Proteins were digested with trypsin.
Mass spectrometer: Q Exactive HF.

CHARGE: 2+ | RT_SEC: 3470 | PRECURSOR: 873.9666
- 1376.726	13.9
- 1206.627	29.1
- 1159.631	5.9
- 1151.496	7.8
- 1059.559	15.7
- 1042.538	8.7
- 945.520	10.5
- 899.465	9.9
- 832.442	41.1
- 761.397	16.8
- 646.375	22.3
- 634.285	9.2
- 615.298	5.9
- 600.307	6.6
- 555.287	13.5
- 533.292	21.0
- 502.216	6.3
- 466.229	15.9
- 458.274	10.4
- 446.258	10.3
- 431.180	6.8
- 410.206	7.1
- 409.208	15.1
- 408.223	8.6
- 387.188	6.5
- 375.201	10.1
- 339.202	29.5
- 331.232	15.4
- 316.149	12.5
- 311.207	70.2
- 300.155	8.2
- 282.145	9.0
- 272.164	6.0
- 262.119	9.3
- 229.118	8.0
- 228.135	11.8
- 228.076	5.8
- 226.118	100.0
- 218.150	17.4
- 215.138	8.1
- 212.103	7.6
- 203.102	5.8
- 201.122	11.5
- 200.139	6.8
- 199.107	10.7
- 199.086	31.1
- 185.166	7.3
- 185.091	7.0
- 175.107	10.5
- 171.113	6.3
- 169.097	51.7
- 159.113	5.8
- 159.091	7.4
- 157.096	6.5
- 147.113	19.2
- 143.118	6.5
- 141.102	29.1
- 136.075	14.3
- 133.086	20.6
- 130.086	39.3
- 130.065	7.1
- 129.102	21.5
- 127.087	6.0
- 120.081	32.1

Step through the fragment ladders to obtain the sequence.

In neutral form, the 2+ precursor at m/z 873.9666 has a mass of 1745.919 Da.

Reading the y ions from the C-terminus, with water plus a proton (19.018) as the start:
y1 147.113: +128.095 = K
y2 218.150: +71.037 = A
y3 331.232: +113.082 = L/I
y4 446.258: +115.026 = D
y5 533.292: +87.034 = S
y6 646.375: +113.083 = L/I
y7 761.397: +115.022 = D
y8 832.442: +71.045 = A
y9 945.520: +113.078 = L/I
y10 1059.559: +114.039 = N
y11 1206.627: +147.068 = F
y13 1376.726: +170.099 = a gap consistent with A + V, or G + L/I
Subtract the last y ion from the whole peptide (MH+): 370.20 = a stretch of undetermined residues

b ladder (N-terminus first), start = proton (1.007):
b2 203.102: +202.095 = a gap consistent with A + M, or C + V, or T + T
b3 300.155: +97.053 = P

Across the two ladders, b 300.155 to the complement of y 1376.726: 71.05 = A

Together the steps give {202.095}PA{170.099}FNLADLSDLAK, with each open stretch written as its mass. Leu and Ile weigh the same, so both are written L.

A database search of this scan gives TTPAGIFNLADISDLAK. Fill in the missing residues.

TT accounts for the 202.095 gap (calc. 202.095).
GI accounts for the 170.099 gap (calc. 170.106).
The whole peptide comes to 1745.920 Da, against 1745.919 measured.

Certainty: 99%
Peak assignments:
Imm-F 120.08
y1-H2O 129.10
y1-NH3 130.09
y1 147.11
a2 175.11
b2-H2O 185.09
y2-H2O 200.14
y2-NH3 201.12
b2 203.10
y2 218.15
internal-PAG 226.12
a3 272.16
b3-H2O 282.15
b3 300.16
internal-DIS 316.15
y3 331.23
internal-PAGI 339.20
internal-IFN 375.20
internal-ADIS 387.19
b5-H2O 410.21
y4 446.26
y5 533.29
y6 646.38
y7 761.40
y8 832.44
y9 945.52
y10-NH3 1042.54
y10 1059.56
y11 1206.63
y13 1376.73